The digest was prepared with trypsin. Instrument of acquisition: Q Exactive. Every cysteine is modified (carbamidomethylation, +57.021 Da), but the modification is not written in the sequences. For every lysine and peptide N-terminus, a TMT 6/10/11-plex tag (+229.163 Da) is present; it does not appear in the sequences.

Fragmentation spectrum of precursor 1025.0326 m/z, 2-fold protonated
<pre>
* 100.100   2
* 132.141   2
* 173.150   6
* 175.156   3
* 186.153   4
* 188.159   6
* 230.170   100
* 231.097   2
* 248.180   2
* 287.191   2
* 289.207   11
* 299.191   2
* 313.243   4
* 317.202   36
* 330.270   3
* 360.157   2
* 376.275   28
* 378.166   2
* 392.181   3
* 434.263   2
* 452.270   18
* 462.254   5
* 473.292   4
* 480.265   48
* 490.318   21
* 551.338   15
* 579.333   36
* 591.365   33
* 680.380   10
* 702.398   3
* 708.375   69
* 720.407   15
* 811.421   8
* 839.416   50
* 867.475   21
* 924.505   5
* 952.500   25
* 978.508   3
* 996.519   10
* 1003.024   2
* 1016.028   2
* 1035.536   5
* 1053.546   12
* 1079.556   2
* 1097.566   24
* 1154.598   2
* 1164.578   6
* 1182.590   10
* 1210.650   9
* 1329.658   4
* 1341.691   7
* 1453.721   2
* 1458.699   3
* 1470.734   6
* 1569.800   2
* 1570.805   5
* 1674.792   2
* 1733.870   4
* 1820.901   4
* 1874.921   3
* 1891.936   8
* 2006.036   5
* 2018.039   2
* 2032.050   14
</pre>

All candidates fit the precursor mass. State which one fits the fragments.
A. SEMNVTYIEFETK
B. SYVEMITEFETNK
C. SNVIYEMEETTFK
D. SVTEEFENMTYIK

B, which is SYVEMITEFETNK.

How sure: 99%
Marked peaks: 376.275 [y1] | 490.318 [y2] | 591.365 [y3] | 720.407 [y4] | 867.475 [y5] | 996.519 [y6] | 1097.566 [y7] | 1210.650 [y8] | 1341.691 [y9] | 1470.734 [y10] | 1569.800 [y11] | 317.202 [b1] | 480.265 [b2] | 579.333 [b3] | 708.375 [b4] | 839.416 [b5] | 952.500 [b6] | 1053.546 [b7] | 1182.590 [b8] | 1329.658 [b9] | 1458.699 [b10] | 473.292 [y2-NH3] | 702.398 [y4-H2O] | 978.508 [y6-H2O] | 1079.556 [y7-H2O] | 462.254 [b2-H2O] | 1035.536 [b7-H2O] | 1164.578 [b8-H2O] | 289.207 [a1] | 452.270 [a2] | 551.338 [a3] | 680.380 [a4] | 811.421 [a5] | 924.505 [a6] | 1154.598 [a8] | 1016.028 [precursor-H2O^2] | 231.097 [int(TE)] | 360.157 [int(VEM)] | 378.166 [int(TEF)] | 392.181 [int(YVE)] | 230.170 [whole tag]